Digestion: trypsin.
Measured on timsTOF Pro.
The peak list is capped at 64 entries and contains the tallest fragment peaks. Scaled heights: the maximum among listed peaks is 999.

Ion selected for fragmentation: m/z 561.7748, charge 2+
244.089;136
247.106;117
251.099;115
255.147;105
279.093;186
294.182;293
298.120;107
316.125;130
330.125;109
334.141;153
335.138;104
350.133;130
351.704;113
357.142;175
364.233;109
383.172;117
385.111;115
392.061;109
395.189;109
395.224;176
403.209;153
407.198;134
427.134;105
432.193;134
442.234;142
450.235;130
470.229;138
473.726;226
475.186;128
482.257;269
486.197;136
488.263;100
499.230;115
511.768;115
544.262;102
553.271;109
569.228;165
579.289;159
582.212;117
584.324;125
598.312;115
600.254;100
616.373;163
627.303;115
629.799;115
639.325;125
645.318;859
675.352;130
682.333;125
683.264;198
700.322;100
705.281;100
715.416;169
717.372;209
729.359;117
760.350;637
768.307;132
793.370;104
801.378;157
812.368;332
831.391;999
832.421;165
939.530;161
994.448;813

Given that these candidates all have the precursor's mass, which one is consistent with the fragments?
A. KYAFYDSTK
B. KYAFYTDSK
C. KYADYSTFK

C (KYADYSTFK). Matched b and y ions per candidate: 3 for A, 3 for B and 7 for C.

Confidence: almost certain, 99%
Explained peaks:
294.182 y2+ +FK
395.224 y3+ +T
482.257 y4+ +S
645.318 y5+ +Y
760.350 y6+ +D
831.391 y7+ +A
994.448 y8+ +Y
627.303 y5-H2O+
407.198 y7-H2O++
553.271 p-NH3++
350.133 internal YAD